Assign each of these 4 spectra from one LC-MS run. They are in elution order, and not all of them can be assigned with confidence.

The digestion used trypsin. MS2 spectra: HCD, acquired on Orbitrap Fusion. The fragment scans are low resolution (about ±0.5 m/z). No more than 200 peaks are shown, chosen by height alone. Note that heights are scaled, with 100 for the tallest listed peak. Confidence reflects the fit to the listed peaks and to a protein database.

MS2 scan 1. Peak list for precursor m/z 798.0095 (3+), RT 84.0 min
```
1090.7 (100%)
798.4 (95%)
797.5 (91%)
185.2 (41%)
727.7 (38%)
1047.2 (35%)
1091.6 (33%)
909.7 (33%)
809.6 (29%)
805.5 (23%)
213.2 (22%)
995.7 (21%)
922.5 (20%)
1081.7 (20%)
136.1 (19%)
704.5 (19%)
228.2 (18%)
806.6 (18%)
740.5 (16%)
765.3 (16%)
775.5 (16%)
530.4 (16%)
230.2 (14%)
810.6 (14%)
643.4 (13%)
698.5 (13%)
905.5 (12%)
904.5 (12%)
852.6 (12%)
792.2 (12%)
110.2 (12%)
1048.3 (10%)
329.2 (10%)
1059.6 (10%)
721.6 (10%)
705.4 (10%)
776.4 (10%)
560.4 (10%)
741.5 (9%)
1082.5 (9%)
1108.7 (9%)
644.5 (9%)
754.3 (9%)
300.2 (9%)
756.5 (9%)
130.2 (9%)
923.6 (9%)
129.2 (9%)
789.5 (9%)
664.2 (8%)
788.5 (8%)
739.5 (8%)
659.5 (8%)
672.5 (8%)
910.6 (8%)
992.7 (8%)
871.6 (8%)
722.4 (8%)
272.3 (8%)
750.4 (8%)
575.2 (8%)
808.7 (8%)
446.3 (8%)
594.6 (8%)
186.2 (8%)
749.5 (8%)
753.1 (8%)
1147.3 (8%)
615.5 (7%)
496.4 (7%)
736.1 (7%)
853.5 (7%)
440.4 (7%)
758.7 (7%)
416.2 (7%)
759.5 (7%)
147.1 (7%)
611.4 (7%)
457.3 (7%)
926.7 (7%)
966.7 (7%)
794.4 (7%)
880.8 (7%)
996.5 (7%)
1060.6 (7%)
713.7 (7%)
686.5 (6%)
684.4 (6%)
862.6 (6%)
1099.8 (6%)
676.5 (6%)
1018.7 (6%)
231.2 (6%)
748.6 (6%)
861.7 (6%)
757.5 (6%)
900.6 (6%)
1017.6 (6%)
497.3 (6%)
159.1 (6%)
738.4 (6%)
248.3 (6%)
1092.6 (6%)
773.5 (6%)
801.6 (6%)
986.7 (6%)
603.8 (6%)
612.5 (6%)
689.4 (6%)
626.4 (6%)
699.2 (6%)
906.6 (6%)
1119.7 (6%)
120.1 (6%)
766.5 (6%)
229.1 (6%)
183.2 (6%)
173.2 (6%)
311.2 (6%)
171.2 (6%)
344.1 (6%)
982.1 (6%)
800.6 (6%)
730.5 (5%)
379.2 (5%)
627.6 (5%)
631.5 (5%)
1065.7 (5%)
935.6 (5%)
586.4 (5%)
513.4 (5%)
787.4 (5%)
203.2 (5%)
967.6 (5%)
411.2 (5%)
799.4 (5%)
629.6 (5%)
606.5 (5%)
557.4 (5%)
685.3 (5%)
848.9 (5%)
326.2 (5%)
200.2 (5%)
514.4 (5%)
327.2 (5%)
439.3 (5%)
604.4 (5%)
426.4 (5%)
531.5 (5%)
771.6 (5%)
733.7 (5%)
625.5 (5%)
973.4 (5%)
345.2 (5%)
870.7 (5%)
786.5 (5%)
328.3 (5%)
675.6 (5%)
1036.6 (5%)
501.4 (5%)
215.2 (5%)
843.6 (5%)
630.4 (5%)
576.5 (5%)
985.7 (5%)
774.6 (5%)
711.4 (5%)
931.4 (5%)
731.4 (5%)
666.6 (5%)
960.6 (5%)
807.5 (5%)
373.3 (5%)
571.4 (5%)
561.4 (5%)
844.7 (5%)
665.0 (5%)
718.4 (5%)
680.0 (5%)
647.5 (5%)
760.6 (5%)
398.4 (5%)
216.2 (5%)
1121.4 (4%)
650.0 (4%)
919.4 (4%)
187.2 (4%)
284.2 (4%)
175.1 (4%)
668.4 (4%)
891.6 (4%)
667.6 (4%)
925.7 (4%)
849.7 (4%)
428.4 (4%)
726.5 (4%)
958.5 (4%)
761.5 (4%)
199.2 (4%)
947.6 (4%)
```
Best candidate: VLSCGN[+0.9840]GGSHCDAMHFAEELTGR
Estimated probability: 85%
Neutral mass: 2391.007 Da
Identified fragments: y1 (175.1); y4 (446.3); y6 (704.5); y7 (775.5); y8 (922.5); y9 (1059.6); y9^2+ (530.4); y13^2+ (740.5); y15^2+ (852.6); y19^2+ (995.7); y19^3+ (664.2); y20^2+ (1047.2); y20^3+ (698.5); y21^2+ (1090.7); y21^3+ (727.7); y22^3+ (765.3); b2 (213.2); b3 (300.2); b16^2+ (809.6); y8-H2O (904.5); y8-NH3 (905.5); a2 (185.2); y17^2+ or b18^2+ (909.7); parent-H2O^3+ (792.2); Imm-H (110.2); Imm-F (120.1); y6 iso1 (705.4); y8-NH3 iso1 (906.6); y8 iso1 (923.6); y9 iso1 (1060.6)

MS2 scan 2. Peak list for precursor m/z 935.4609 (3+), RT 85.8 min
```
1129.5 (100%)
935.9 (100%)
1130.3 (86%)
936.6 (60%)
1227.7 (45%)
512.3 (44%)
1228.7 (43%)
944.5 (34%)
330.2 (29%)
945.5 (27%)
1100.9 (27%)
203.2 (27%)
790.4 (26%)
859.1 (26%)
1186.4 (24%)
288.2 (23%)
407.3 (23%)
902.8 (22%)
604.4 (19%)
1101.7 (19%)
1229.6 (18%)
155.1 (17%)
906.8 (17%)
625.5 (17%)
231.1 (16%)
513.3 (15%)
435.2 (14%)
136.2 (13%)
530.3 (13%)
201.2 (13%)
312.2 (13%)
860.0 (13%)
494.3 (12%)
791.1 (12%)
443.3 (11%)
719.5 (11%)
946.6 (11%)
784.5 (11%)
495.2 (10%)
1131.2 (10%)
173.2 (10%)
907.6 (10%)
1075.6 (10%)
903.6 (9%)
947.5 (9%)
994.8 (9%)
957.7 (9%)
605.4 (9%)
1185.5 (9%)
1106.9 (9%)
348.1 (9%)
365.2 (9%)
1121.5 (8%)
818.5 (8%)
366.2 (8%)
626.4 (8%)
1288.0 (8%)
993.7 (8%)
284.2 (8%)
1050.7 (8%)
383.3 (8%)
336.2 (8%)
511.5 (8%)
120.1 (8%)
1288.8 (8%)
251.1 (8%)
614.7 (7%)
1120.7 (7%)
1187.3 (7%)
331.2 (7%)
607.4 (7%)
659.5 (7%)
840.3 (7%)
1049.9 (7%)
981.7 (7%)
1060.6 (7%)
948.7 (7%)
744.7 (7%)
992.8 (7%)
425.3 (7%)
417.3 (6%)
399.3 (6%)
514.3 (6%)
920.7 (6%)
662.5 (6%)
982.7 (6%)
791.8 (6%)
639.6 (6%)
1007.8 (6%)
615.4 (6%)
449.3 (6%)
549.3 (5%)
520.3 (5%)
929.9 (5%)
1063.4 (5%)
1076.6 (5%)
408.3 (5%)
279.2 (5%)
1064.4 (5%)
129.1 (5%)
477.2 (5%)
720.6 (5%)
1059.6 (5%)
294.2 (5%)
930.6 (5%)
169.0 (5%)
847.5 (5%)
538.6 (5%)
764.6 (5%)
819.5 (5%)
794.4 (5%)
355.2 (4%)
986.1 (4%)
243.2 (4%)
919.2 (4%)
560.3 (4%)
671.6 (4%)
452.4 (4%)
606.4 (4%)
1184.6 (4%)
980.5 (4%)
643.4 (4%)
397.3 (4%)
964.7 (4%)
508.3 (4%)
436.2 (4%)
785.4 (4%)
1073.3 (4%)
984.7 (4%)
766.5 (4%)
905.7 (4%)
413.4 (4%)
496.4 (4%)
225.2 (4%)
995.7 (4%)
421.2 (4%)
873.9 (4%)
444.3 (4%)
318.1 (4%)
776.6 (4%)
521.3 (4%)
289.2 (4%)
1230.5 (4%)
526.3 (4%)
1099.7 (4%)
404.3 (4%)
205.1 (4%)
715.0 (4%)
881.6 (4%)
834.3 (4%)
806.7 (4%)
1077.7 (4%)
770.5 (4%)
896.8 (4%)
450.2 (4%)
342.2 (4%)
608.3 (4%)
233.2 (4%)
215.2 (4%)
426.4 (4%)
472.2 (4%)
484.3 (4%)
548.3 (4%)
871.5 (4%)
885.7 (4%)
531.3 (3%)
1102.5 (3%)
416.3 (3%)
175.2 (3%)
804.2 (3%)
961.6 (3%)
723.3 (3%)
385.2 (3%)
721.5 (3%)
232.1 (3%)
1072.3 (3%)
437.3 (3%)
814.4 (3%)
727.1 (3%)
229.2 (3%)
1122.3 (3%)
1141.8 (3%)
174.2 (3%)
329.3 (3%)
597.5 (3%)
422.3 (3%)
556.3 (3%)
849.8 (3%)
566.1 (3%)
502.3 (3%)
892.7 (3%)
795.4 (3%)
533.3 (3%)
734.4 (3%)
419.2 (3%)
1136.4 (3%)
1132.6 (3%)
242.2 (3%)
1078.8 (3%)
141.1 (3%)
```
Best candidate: VMGFIGGT[Formyl]SDRPAPISDKEVDAIMNR
Estimated probability: 40%
Alternative assignments: VMGFIGGTS[Formyl]DRPAPISDKEVDAIMNR (30%); VMGFIGGTSDRPAPIS[Formyl]DKEVDAIMNR (10%)
Neutral mass: 2803.361 Da
Identified fragments, taking the likeliest candidate: y1 (175.2); y4 (533.3); y5 (604.4); y6 (719.5); y7 (818.5); y9 (1075.6); y16^2+ (906.8); y21^2+ (1129.5); y22^2+ (1185.5); y24^2+ (1288.0); y24^3+ (859.1); y25^3+ (902.8); b2 (231.1); b3 (288.2); b4 (435.2); b5 (548.3); b10 (993.7); b5-H2O (530.3); a2 (203.2); a4 (407.3); y20^2+ or b21^2+ (1100.9); Imm-F (120.1); b4 iso1 (436.2); b5-H2O iso1 (531.3); y6 iso1 (720.6); y7 iso1 (819.5); y9 iso1 (1076.6)

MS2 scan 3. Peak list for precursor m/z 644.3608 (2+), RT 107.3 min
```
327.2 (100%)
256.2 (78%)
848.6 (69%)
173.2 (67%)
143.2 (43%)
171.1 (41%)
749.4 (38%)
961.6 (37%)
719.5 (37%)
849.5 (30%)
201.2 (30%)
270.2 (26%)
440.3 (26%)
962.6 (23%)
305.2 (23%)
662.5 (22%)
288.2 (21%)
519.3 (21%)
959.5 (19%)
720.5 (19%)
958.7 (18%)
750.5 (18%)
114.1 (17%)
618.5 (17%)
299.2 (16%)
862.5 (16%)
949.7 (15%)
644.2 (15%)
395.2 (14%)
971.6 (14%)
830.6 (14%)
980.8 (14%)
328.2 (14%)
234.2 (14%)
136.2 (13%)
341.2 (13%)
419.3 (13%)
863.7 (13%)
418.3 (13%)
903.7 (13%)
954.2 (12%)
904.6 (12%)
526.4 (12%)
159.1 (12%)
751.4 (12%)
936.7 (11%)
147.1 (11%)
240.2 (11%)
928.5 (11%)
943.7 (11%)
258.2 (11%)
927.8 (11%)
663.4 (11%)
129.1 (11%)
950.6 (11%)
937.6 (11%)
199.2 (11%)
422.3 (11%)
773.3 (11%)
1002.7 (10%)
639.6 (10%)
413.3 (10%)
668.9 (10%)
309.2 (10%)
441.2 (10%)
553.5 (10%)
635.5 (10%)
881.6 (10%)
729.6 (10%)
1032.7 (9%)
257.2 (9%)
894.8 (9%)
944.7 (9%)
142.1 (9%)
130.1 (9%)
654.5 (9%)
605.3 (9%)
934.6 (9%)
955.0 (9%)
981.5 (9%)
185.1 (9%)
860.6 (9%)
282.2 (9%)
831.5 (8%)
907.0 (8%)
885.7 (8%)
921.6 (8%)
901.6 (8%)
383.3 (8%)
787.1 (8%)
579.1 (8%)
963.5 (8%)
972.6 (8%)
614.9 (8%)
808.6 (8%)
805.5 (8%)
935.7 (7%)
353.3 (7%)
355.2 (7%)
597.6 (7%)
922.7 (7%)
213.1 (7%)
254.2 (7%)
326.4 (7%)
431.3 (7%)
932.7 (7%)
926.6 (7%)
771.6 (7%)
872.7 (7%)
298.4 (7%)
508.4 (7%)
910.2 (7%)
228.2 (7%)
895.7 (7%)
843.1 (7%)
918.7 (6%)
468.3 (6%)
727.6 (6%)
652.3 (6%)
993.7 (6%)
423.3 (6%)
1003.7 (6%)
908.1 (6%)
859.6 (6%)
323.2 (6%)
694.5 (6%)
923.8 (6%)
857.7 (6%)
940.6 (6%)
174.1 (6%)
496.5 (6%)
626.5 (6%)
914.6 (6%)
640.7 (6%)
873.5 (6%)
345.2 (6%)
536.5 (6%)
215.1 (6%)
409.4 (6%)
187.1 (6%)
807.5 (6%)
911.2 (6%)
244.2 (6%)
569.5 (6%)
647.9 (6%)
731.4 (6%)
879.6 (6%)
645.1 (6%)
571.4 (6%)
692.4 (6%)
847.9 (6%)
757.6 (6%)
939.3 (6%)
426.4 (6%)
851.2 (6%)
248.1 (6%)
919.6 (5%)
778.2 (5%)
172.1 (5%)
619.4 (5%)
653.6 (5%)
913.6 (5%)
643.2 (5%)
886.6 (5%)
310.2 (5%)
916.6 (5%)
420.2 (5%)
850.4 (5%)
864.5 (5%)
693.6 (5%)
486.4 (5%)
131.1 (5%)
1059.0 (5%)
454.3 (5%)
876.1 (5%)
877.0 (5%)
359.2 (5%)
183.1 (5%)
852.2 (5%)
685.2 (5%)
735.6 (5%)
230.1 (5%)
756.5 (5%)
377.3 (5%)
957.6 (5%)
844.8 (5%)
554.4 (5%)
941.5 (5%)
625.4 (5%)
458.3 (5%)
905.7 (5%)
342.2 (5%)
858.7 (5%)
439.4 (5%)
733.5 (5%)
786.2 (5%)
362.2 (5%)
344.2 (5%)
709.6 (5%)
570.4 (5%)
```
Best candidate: [Formyl]-INALETVTIASK
Estimated probability: 90%
Calculated mass: 1286.7082 Da | Matched intensity: 31% | Neutral mass: 1286.707 Da
Identified fragments: y1 (147.1); y2 (234.2); y3 (305.2); y4 (418.3); y5 (519.3); y6 (618.5); y7 (719.5); y8 (848.6); y9 (961.6); y10 (1032.7); b1 (142.1); b2 (256.2); b3 (327.2); b4 (440.3); y1-H2O (129.1); y3-NH3 (288.2); y8-H2O (830.6); b3-H2O (309.2); b4-H2O (422.3); b6-H2O (652.3); a1 (114.1); a2 (228.2); a3 (299.2); parent-H2O^2+ (635.5); b4 iso1 (441.2); y6 iso1 (619.4); y7 iso1 (720.5); y8 iso1 (849.5); y9 iso1 (962.6)

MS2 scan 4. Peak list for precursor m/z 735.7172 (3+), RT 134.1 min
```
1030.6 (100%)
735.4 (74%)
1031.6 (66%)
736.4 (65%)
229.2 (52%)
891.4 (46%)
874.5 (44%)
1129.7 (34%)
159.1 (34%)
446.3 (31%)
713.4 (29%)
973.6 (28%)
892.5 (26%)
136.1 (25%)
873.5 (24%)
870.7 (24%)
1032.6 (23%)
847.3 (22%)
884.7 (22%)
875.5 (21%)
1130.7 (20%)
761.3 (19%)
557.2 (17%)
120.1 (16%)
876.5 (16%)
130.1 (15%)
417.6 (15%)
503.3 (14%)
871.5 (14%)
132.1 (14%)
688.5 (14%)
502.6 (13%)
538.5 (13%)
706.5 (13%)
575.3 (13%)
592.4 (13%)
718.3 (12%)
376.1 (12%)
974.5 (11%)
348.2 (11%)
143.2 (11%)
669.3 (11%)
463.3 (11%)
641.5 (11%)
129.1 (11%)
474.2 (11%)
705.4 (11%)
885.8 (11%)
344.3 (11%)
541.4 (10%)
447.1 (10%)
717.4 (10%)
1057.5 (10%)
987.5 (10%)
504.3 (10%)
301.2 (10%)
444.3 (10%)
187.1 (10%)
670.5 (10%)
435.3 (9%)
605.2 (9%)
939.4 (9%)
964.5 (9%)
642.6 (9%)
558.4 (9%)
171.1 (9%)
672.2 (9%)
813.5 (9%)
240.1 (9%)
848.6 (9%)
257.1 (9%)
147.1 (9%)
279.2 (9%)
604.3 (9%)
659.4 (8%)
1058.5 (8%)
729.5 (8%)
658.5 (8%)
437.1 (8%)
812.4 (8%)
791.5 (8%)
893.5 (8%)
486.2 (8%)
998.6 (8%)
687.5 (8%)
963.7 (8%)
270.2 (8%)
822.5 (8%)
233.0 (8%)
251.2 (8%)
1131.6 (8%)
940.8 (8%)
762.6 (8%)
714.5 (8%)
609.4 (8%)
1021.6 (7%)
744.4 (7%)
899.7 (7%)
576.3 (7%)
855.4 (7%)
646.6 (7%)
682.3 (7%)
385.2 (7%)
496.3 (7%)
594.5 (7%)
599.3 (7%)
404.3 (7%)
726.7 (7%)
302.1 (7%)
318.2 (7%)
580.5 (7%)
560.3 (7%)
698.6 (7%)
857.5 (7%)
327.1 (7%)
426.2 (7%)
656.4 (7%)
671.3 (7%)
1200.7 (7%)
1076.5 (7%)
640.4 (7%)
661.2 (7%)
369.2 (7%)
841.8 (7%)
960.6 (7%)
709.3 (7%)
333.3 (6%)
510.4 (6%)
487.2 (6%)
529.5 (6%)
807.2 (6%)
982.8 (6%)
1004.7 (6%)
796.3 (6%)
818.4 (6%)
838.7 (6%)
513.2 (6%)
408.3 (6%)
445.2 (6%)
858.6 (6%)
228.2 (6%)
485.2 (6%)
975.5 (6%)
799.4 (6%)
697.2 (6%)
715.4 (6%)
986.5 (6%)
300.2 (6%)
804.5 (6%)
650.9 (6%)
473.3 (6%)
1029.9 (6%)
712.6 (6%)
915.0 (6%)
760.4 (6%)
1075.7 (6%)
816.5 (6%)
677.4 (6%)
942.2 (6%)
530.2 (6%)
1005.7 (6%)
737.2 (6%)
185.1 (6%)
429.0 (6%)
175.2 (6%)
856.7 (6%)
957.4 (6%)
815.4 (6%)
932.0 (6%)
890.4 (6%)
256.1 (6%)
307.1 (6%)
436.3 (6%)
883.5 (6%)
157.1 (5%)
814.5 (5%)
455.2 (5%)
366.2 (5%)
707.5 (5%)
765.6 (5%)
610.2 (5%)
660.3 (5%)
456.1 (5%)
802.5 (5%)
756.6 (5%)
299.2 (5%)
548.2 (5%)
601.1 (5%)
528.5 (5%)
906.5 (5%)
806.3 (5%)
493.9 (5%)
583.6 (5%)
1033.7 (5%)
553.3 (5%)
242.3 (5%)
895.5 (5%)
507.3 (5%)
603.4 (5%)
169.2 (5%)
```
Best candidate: QQSFTIEGLAVGVIRN[Deamidated]GDWL as its M+1 isotope
Estimated probability: 80%
Neutral mass: 2204.130 Da (M+1 peak)
Identified fragments: y1 (132.1); y2 (318.2); y5 (605.2); y6 (761.3); y7 (874.5); y8 (973.6); y9 (1030.6); y10 (1129.7); y11 (1200.7); b2 (257.1); b3 (344.3); b6 (705.4); b8 (891.4); b8^2+ (446.3); b10 (1075.7); b10^2+ (538.5); b2-NH3 (240.1); b4-NH3 (474.2); b5-NH3 (575.3); b8-H2O (873.5); b9-NH3 (987.5); a2 (229.2); a4 (463.3); parent-H2O^3+ (729.5); Imm-F (120.1); Imm-W (159.1); y7 iso1 (875.5); b8 iso1 (892.5); y9 iso1 (1031.6); y10 iso1 (1130.7)